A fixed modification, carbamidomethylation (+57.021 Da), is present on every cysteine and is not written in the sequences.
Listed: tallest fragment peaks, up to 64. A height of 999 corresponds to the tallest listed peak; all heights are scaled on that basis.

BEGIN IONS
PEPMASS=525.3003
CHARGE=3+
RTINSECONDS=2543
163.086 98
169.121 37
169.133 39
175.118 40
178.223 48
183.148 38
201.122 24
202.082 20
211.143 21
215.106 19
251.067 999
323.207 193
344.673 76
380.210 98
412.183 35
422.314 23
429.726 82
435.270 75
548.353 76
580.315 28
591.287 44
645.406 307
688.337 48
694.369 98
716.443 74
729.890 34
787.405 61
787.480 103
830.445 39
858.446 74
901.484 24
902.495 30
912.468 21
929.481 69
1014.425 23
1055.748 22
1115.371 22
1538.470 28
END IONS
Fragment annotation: {"y1 +R": 175.118, "y3 +LF": 435.270, "y4 +I": 548.353, "y5 +P": 645.406, "y5(2+)": 323.207, "y6 +A": 716.443, "y7 +A": 787.480, "b5": 591.287, "b6 +P": 688.337, "b6(2+)": 344.673, "b7 +V": 787.405, "b8 +A": 858.446, "b8(2+)": 429.726, "b9 +A": 929.481, "a8": 830.445, "a9": 901.484, "int PI-CO": 183.148, "int PI": 211.143}
Assignment: FGRTEPVAAPILFR
Match confidence: very strong, 99%
Theoretical neutral mass: 1572.8776 Da
Intensity explained: 45%
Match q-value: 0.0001
Protein match: Mycothiol-dependent maleylpyruvate isomerase metal-binding domain-containing protein (MSMEI_0429, I7F5N8)
Protein positions: 162-175
Taxon: Mycolicibacterium smegmatis
Measured neutral mass: 1572.879 Da
Stretches of unproven order: F1-E5, L12-F13

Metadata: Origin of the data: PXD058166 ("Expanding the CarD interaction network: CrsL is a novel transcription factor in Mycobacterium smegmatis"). The sample derives from Mycolicibacterium smegmatis. Sample details: material: cells; genotype: ApeB-FLAG; treatment: anhydrotetracycline induction; dose: 10 ng/mL anhydrotetracycline; time: stationary phase (24 h); medium: Middlebrook 7H9 with 0.2% glycerol and 0.05% Tween 80; extract: anti-FLAG immunoprecipitation eluate. Proteolysis was carried out with trypsin. Spectra were recorded on Orbitrap Fusion Lumos using HCD fragmentation.